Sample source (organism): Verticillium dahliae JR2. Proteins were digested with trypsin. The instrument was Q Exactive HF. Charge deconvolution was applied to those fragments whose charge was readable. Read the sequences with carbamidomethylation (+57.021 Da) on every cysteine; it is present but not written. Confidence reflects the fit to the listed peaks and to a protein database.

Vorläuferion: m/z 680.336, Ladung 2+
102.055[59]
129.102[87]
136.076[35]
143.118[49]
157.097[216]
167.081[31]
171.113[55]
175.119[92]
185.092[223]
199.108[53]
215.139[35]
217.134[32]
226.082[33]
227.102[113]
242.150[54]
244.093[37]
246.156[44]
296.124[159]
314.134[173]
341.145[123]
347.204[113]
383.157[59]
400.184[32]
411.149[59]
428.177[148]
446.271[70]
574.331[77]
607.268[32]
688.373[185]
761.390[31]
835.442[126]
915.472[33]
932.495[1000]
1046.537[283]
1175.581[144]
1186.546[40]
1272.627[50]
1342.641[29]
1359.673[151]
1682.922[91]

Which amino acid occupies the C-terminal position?
R, that is, arginine.

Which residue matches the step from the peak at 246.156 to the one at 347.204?
The distance between the peaks is 101.048, which fits the residue mass of threonine (T), 101.048.

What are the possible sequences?
SPENPFNQVTAR - very strong

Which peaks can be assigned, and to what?
y1	175.12
y2	246.16
y3	347.20
y4	446.27
y5	574.33
y6	688.37
y7	835.44
y8	932.50
y9	1046.54
y10	1175.58
y11	1272.63
b2	185.09
b3	314.13
b4	428.18
y8-NH3	915.47
b2-H2O	167.08
b3-H2O	296.12
b4-NH3	411.15
a2	157.10
a4	400.18
precursor	1359.67
int(PE-CO)	199.11
int(EN-H2O)	226.08
int(PE)	227.10
int(EN)	244.09
int(PEN)	341.15
Imm-E	102.06